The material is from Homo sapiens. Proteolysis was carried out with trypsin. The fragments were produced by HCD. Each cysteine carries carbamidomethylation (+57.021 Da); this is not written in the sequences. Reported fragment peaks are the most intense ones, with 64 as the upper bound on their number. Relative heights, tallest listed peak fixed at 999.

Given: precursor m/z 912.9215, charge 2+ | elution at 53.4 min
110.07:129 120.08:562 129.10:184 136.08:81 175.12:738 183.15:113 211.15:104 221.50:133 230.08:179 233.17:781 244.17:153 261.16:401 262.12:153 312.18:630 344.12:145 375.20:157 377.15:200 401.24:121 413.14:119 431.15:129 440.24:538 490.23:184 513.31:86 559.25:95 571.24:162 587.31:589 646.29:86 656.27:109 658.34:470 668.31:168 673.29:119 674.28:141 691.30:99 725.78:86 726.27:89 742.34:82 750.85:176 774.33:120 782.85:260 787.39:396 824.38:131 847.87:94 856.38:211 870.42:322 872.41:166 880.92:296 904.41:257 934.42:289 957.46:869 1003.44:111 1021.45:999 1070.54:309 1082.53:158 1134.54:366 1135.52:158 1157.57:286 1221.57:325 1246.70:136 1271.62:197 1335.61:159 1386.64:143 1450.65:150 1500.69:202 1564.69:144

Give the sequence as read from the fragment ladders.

Precursor m/z = 912.9215, charge = 2+, neutral mass = 1823.828 Da.

y series read C-terminus first; origin at water plus a proton (19.018):
y1 175.12: +156.10 = R
y2 312.18: +137.06 = H
y3 440.24: +128.06 = Q
y4 587.31: +147.07 = F
y5 658.34: +71.03 = A
y6 787.39: +129.05 = E
y7 934.42: +147.03 = M(+15.99)
y8 1021.45: +87.03 = S
y9 1134.54: +113.09 = L/I
y10 1221.57: +87.03 = S
y11 1335.61: +114.04 = N
y12 1450.65: +115.04 = D
y13 1564.69: +114.04 = N
Last y ion to MH+: 260.15 = maybe F + L/I; order not shown

The b ladder begins at 1.007 (a proton) and is read from the N-terminus:
b2 261.16: +260.15 = maybe F + L/I; order not shown
b3 375.20: +114.04 = N
b4 490.23: +115.03 = D
b6 691.30: +201.07 = maybe N + S; order not shown

So far the sequence reads <260.15>NDNSLSM[Oxidation]EAFQHR, with masses in place of the unread parts. Read L as L or I.

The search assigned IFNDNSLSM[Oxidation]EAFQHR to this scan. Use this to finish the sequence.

- IF: calculated 260.152, observed 260.15
Whole peptide: calculated 1823.826 Da, measured 1823.828.

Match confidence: very strong
Identified fragments: 175.12: y1 +R | 312.18: y2 +H | 440.24: y3 +Q | 587.31: y4 +F | 658.34: y5 +A | 787.39: y6 +E | 934.42: y7 +M[Oxidation] | 1021.45: y8 +S | 1134.54: y9 +L | 1221.57: y10 +S | 1335.61: y11 +N | 668.31: y11++ | 1450.65: y12 +D | 1564.69: y13 +N | 782.85: y13++ | 856.38: y14++ +F | 261.16: b2 +IF | 375.20: b3 +N | 490.23: b4 +D | 691.30: b6 +NS | 870.42: y7-CH4SO | 957.46: y8-CH4SO | 1003.44: y8-H2O | 1070.54: y9-CH4SO | 1157.57: y10-CH4SO | 1271.62: y11-CH4SO | 1386.64: y12-CH4SO | 1500.69: y13-CH4SO | 750.85: y13-CH4SO++ | 774.33: y13-NH3++ | 824.38: y14-CH4SO++ | 847.87: y14-NH3++ | 673.29: b6-H2O | 674.28: b6-NH3 | 233.17: a2 | 880.92: p-CH4SO++ | 904.41: p-NH3++ | 230.08: int(ND) | 262.12: int(FN) | 344.12: int(NDN) | 377.15: int(FND) | 431.15: int(NDNS) | 110.07: imm. H | 120.08: imm. F